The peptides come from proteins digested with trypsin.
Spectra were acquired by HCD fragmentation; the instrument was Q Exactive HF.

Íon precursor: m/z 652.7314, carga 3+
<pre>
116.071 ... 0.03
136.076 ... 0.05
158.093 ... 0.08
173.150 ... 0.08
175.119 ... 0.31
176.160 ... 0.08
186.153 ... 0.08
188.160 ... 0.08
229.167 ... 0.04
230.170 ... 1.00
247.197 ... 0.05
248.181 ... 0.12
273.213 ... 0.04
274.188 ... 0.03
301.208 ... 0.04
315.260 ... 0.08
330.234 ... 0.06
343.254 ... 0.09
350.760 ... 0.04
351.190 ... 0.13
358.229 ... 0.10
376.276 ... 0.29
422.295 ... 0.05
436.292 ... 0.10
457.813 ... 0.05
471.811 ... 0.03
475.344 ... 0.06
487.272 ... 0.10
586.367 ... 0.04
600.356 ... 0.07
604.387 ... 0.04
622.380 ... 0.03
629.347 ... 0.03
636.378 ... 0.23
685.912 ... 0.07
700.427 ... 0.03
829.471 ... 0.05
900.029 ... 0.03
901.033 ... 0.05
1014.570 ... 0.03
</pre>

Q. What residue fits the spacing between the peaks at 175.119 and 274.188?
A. That is a gap of 99.069, so it matches valine (V) (residue mass 99.068).

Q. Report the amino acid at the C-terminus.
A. Arginine (R).

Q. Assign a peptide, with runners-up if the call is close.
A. [TMT6plex]-LK[TMT6plex]GNAGTGNVIQAVR
Probability correct: 99%

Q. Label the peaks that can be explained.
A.
175.119: y1
274.188: y2
586.367: y5
1014.570: y10
343.254: b1
350.760: b2(2+)
436.292: b4(2+)
471.811: b5(2+)
636.378: b9(2+)
685.912: b10(2+)
158.093: y1-NH3
315.260: a1
230.170: tag ion

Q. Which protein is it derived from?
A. pyridoxal 5'-phosphate synthase (glutamine hydrolyzing) (EHUX00137_LOCUS7966, A0A7S3RTV4), residues 417 to 431 (other genes whose proteins hold it: 2).

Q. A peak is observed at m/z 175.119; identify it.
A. Peak m/z 175.119 -> y1: the last residue (R), charge 1+.

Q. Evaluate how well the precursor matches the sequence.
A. The m/z should be 652.7300 in theory, so the error is +2.1 ppm.

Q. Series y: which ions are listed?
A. y1, y2, y5 and y10.